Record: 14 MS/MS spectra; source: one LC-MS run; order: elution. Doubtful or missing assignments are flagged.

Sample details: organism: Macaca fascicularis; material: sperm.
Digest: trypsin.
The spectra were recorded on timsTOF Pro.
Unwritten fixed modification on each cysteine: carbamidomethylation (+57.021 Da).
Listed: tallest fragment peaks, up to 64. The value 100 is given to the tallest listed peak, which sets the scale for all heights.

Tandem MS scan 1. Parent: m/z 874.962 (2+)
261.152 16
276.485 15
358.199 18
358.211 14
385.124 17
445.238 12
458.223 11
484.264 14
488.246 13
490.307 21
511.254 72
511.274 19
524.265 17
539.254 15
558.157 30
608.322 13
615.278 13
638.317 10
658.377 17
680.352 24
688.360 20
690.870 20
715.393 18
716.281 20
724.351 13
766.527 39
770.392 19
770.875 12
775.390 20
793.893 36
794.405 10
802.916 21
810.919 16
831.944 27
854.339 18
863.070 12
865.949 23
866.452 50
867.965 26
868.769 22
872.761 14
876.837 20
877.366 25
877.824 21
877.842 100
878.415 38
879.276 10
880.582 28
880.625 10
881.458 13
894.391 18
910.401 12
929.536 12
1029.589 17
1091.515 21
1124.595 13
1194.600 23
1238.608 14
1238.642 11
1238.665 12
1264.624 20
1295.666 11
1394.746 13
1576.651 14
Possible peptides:
* PLYHPDPLTGTAKPNK (prob. 70%)
Explained peaks: 261.152 y2 | 358.211 y3 | 511.274 b4 | 608.322 b5 | 658.377 y6 | 688.360 y13²⁺ | 715.393 y7 | 865.949 precursor-H2O²⁺ | 866.452 precursor-NH3²⁺ | 929.536 y9 | 1124.595 y11-NH3 | 1238.665 y12

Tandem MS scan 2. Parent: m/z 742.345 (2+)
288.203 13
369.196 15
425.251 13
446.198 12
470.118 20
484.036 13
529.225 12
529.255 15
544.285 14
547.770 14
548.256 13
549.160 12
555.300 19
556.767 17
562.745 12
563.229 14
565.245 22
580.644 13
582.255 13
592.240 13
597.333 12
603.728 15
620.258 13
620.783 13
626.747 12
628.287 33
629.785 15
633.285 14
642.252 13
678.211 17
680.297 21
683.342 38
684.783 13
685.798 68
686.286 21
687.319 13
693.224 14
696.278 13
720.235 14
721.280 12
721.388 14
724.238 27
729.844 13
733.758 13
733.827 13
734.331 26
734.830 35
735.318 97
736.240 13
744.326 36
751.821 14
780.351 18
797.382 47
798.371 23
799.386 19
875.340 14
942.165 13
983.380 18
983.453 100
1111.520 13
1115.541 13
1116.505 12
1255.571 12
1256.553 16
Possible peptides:
* LDGSQWNEEHLR (prob. 99%)
Modifications: none | Monoisotopic mass: 1482.6852 Da
Explained peaks: 288.203 y2 | 425.251 y3 | 628.287 y10²⁺ | 683.342 y5 | 685.798 y11²⁺ | 733.827 precursor-NH3²⁺ | 780.351 y6-NH3 | 797.382 y6 | 983.453 y7 | 1111.520 y8 | 1255.571 y10

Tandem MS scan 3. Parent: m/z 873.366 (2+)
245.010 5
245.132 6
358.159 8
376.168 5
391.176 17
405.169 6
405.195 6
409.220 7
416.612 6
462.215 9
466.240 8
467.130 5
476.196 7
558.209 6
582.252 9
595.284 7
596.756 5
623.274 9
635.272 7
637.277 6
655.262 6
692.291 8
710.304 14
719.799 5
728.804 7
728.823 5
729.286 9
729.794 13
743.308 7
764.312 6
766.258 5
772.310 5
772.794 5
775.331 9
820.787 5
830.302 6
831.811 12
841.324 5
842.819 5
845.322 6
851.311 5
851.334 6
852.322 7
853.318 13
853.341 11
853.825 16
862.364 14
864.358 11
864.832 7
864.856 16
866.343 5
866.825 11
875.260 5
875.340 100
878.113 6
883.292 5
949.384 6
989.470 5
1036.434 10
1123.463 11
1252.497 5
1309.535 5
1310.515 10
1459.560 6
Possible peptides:
* FAAFGESSSSGT(-18.01)EMNNK (prob. 75%)
* FAAFGESSSS(-18.01)GTEMNNK (prob. 10%)
* FAAFGESSSSGTE(-18.01)MNNK (prob. 5%)
Explained peaks under the best match: 405.169 int. AFGE | 595.284 a6 | 623.274 b6 | 635.272 y5 | 655.262 y13²⁺ | 692.291 b7-H2O | 710.304 b7 | 719.799 y14-H2O²⁺ | 728.804 y14²⁺ | 764.312 y15²⁺ | 775.331 y7 | 845.322 y8-NH3 | 862.364 y8 | 864.358 precursor-H2O²⁺ | 864.856 precursor-NH3²⁺ | 866.343 b9-H2O | 949.384 y9 | 1036.434 y10 | 1123.463 y11 | 1252.497 y12 | 1309.535 y13

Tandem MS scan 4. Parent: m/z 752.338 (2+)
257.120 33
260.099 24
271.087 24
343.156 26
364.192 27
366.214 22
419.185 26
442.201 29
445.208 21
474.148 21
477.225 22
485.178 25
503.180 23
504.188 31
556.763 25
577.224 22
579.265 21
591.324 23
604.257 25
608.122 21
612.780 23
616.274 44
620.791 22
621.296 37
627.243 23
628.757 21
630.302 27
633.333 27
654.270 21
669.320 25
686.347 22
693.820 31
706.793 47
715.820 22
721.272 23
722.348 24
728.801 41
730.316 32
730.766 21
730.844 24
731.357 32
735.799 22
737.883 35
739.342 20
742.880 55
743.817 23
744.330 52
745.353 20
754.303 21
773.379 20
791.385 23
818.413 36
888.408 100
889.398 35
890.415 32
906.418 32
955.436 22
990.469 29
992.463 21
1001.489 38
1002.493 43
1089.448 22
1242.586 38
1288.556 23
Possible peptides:
* DMQQLDSNLNST(-18.01)R (prob. 25%)
* DMQQLDSNLNS(-18.01)TR (prob. 15%)
Explained peaks under the best match: 442.201 y4-NH3 | 485.178 b4-H2O | 503.180 b4 | 556.763 y10-NH3²⁺ | 616.274 b5 | 620.791 y11-NH3²⁺ | 669.320 y6-NH3 | 686.347 y6 | 743.817 precursor-NH3²⁺ | 773.379 y7 | 888.408 y8 | 1001.489 y9 | 1002.493 y9 M+1

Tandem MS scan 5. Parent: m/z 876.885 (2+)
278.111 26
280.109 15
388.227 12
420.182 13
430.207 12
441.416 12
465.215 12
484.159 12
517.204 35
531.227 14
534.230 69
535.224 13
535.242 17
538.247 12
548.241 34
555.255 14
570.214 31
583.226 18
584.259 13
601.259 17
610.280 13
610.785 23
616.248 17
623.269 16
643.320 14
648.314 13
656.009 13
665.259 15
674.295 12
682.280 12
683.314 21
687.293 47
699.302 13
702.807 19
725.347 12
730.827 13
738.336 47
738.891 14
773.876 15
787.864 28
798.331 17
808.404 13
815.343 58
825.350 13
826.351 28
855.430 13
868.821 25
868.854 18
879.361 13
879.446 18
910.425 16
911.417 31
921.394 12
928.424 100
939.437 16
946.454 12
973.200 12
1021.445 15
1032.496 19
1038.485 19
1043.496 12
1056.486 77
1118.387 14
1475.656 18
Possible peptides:
* VAQEDGSQIQYQQVC (prob. 80%)
Explained peaks: 278.111 y2 | 420.182 int. QYQ | 517.204 y4-NH3 | 534.230 y4 | 548.241 int. QYQQ | 583.226 b6-NH3 | 687.293 b7 | 798.331 b8-NH3 | 815.343 b8 | 825.350 y6 | 910.425 b9-H2O | 911.417 b9-NH3 | 921.394 y7-NH3 | 928.424 b9 | 1038.485 b10-H2O | 1056.486 b10 | 1475.656 b13

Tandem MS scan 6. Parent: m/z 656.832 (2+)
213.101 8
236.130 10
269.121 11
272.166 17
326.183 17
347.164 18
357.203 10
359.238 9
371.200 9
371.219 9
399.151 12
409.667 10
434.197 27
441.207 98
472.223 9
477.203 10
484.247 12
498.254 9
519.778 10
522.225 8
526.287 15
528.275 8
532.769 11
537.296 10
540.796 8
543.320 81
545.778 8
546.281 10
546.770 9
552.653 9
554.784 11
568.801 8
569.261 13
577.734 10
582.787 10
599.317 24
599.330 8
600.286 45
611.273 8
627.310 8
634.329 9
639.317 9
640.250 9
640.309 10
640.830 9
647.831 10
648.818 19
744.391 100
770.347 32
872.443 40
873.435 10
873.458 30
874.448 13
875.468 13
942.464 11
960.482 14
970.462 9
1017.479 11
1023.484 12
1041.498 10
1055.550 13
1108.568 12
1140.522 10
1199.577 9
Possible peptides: unidentified

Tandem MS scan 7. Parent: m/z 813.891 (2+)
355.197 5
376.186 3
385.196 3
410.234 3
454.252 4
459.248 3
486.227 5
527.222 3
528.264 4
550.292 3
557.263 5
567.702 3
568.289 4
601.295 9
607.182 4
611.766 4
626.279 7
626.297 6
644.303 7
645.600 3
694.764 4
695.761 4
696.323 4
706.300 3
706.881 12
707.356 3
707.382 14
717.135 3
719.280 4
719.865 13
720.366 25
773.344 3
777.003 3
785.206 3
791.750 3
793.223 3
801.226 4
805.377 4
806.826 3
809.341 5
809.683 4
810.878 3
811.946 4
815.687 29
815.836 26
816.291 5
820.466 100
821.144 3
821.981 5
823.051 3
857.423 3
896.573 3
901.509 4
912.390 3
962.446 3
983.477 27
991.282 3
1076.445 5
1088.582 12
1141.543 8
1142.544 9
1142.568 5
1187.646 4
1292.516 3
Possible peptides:
* GMPTVSAPIGDPQSNR (prob. 75%)
Explained peaks: 376.186 y3 | 486.227 b5 | 601.295 y5 | 626.297 b7-H2O | 644.303 b7 | 719.865 y14²⁺ | 773.344 y7 | 805.377 precursor-NH3²⁺ | 983.477 y9 | 1141.543 y11 | 1142.544 y11 M+1

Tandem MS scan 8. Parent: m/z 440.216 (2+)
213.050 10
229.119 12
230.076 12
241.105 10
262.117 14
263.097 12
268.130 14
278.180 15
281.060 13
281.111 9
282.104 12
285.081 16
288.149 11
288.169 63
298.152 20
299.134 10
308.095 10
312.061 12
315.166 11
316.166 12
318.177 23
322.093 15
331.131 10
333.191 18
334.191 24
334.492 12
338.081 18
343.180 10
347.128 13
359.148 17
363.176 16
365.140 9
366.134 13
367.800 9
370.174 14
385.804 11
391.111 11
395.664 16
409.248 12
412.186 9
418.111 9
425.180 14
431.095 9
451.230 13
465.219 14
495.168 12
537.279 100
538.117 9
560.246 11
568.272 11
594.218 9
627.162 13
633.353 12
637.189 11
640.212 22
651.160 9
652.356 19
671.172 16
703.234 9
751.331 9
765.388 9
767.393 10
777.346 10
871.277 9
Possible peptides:
* NDIGFWK (prob. 90%)
Modifications: none | Monoisotopic mass: 878.4287 Da
Explained peaks: 213.050 b2-NH3 | 230.076 b2 | 315.166 a3 | 316.166 y2-NH3 | 333.191 y2 | 537.279 y4 | 765.388 y6

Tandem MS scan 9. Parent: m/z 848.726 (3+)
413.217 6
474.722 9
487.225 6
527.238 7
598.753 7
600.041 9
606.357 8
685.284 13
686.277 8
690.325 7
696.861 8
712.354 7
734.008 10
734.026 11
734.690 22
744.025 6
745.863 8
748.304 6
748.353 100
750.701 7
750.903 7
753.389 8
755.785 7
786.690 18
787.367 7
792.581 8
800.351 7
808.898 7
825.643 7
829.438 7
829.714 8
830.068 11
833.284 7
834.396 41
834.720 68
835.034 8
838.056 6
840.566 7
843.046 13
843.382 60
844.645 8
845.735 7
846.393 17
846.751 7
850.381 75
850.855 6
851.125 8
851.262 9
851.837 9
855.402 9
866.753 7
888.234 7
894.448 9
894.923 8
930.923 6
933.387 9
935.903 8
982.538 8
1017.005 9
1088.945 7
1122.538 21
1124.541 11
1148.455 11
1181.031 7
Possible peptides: unidentified

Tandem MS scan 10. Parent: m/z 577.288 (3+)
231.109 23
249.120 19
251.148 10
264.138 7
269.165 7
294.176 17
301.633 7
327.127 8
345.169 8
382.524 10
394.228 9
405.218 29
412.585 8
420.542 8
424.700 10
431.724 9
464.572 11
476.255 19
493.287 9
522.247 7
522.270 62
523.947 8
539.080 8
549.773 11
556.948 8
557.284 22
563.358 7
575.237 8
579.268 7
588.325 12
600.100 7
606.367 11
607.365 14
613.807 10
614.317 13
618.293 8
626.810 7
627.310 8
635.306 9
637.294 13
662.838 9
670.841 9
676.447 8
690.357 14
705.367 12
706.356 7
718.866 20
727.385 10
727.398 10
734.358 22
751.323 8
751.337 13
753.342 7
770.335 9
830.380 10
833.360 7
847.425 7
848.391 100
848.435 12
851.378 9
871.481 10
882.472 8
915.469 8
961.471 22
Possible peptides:
* EFALK(+43.01)HLPNDPMFK (prob. 85%)
Modifications: carbamylation on K5 | Monoisotopic mass: 1728.8658 Da
Explained peaks: 249.120 a2 | 294.176 y2 | 327.127 int. PND | 424.700 y7²⁺ | 493.287 int. ALK(+43.01)H | 522.270 y4 | 549.773 y9²⁺ | 614.317 b5-H2O | 626.810 y10-NH3²⁺ | 627.310 y10-NH3²⁺ M+1 | 635.306 y10²⁺ | 637.294 y5 | 718.866 y12-NH3²⁺ | 727.385 y12²⁺ | 751.337 y6 | 830.380 y7-H2O | 848.391 y7 | 882.472 b7 | 961.471 y8

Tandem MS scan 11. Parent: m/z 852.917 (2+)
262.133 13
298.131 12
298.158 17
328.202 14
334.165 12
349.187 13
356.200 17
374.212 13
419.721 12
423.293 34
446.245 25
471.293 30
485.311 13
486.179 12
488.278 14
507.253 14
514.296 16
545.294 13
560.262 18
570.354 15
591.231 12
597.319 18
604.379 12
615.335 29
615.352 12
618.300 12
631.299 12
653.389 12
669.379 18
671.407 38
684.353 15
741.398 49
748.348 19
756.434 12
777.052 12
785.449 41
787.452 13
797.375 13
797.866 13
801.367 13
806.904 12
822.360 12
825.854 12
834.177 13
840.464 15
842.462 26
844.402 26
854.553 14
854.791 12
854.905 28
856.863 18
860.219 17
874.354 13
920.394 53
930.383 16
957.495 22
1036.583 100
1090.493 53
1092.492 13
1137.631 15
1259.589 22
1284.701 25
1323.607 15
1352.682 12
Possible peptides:
* TPVGFIGLGN(+0.98)MGNPMAK (prob. 50%)
Explained peaks: 349.187 y3 | 446.245 y4 | 514.296 int. PVGFI | 615.352 b6 | 748.348 y7 | 785.449 b8 | 842.462 b9 | 844.402 precursor-NH3²⁺ | 920.394 y9 | 957.495 b10 | 1090.493 y11 | 1259.589 b13

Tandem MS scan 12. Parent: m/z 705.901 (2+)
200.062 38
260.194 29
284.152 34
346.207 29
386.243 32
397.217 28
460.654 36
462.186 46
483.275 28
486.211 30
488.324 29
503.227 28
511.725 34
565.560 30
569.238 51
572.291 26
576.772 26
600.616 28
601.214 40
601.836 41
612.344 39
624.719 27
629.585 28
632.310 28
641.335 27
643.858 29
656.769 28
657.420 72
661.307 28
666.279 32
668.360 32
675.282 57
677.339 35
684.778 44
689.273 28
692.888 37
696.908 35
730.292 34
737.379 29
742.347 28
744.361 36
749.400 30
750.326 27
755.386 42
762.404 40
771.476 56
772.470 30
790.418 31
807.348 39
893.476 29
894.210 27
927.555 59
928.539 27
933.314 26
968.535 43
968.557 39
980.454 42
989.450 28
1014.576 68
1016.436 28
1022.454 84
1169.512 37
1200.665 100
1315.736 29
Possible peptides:
* PLWSGVNVAGVALK (prob. 70%)
Explained peaks: 260.194 y2 | 386.243 y8²⁺ | 397.217 b3 | 657.420 y7 | 696.908 precursor-H2O²⁺ | 771.476 y8 | 927.555 y10 | 1014.576 y11 | 1200.665 y12

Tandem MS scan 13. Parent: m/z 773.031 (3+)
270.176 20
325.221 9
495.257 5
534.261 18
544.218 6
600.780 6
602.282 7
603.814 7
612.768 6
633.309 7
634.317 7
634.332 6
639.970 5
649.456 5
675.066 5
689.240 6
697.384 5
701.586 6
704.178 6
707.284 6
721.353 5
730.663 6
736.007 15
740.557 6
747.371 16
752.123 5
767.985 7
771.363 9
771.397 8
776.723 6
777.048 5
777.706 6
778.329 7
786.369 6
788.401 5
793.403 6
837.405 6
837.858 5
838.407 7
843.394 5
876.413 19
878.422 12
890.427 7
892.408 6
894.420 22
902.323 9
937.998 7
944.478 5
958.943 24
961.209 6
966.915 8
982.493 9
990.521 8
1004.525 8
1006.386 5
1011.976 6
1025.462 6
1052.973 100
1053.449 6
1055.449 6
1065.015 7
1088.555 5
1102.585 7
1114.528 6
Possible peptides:
* LVGMEN(+0.98)SSSHATLIENVLMDR (prob. 65%)
Explained peaks: 270.176 b3 | 495.257 y8²⁺ | 534.261 y4 | 721.353 b14²⁺ | 747.371 y6 | 793.403 y14²⁺ | 876.413 y7 | 892.408 b17²⁺ | 894.420 y16²⁺ | 958.943 y17²⁺ | 1052.973 y19²⁺ | 1102.585 y9

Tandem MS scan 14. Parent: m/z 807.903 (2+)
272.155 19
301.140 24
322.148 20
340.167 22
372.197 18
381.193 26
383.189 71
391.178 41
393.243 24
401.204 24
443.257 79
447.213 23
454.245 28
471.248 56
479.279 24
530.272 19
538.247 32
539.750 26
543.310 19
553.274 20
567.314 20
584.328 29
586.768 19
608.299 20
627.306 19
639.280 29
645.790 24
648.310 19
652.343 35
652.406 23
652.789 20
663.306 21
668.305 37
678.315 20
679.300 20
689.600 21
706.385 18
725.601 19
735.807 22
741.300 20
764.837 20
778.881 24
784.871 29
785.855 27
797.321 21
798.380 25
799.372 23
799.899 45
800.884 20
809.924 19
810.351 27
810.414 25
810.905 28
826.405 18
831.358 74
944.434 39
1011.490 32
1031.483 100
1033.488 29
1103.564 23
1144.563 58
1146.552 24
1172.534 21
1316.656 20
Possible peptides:
* AQTGIISLYDCVFK (prob. 90%)
Modifications: only the fixed ones | Monoisotopic mass: 1613.8123 Da
Explained peaks: 272.155 int. TGI | 340.167 b4-H2O | 393.243 y3 | 443.257 a5 | 471.248 b5 | 553.274 y4 | 567.314 b6-NH3 | 584.328 b6 | 668.305 y5 | 831.358 y6 | 944.434 y7 | 1031.483 y8 | 1144.563 y9